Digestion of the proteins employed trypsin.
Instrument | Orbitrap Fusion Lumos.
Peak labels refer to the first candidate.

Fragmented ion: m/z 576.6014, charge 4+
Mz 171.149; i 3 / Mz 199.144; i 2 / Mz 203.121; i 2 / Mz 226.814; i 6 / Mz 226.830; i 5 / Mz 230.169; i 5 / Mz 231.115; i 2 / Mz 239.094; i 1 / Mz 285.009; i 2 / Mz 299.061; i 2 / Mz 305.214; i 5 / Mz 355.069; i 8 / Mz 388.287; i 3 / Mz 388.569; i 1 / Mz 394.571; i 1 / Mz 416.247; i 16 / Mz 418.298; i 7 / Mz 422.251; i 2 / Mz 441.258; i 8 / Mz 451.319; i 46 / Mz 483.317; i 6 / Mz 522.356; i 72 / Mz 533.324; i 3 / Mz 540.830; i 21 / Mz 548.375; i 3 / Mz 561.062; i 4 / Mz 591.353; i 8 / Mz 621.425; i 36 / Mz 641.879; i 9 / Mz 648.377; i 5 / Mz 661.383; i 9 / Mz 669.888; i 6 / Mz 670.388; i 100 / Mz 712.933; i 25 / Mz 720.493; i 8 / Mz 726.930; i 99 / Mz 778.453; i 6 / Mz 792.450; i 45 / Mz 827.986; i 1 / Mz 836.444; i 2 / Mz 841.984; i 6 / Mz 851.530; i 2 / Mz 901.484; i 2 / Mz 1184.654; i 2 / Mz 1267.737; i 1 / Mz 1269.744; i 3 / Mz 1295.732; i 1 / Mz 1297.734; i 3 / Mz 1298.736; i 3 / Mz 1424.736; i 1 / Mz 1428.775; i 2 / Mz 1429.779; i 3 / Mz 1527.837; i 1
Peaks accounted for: 451.319 (y1), 522.356 (y2), 621.425 (y3), 720.493 (y4), 851.530 (y5), 669.888 (y10++), 418.298 (b1), 533.324 (b2), 483.317 (b3++), 540.830 (b4++), 591.353 (b5++), 641.879 (b6++), 670.388 (b7++), 726.930 (b8++), 792.450 (b9++), 841.984 (b10++), 661.383 (b7-H2O++), 171.149 (VV-CO internal), 199.144 (VV internal), 203.121 (MV-CO internal), 231.115 (MV internal), 305.214 (cleaved tag)
Top hit: [TMTpro]-LDK[TMTpro]DTTGLMVVAK[TMTpro]
Conf.: 99%
Modified residues: a TMTpro tag on the N-terminus, a TMTpro tag on K3 and a TMTpro tag on K13 | Formula: C84[13C]21H182N18[15N]6O29S | Calculated mass: 2302.3752 Da | Precursor mass error: +0.6 ppm | Bonds covered: 12 of 12 | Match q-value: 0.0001 | Order not shown by the fragments: none